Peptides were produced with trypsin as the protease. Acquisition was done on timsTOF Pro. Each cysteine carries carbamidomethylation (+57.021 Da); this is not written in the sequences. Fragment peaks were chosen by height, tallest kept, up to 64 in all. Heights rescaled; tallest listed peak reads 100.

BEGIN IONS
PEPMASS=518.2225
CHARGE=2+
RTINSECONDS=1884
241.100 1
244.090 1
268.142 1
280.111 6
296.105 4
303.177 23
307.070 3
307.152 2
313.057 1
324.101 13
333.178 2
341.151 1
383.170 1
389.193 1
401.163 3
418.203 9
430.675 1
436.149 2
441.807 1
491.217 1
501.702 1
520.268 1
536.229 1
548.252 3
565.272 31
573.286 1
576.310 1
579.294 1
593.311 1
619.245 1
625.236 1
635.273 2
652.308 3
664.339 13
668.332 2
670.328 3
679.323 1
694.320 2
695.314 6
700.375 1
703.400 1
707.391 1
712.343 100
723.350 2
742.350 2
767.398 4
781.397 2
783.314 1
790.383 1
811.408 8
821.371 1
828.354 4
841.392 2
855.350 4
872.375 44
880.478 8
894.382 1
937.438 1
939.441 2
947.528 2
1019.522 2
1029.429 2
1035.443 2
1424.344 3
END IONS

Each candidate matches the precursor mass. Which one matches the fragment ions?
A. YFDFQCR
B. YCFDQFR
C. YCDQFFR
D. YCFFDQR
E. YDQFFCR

D
The matched b and y ions number 1 for A, 4 for B, 3 for C, 6 for D and 1 for E.

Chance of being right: 0.99
Marked peaks: y5 at 712.343; y6 at 872.375; y4 at 565.272; y2 at 303.177; b2 at 324.101; y3 at 418.203; y5-NH3 at 695.314; a2 at 296.105; y6-NH3 at 855.350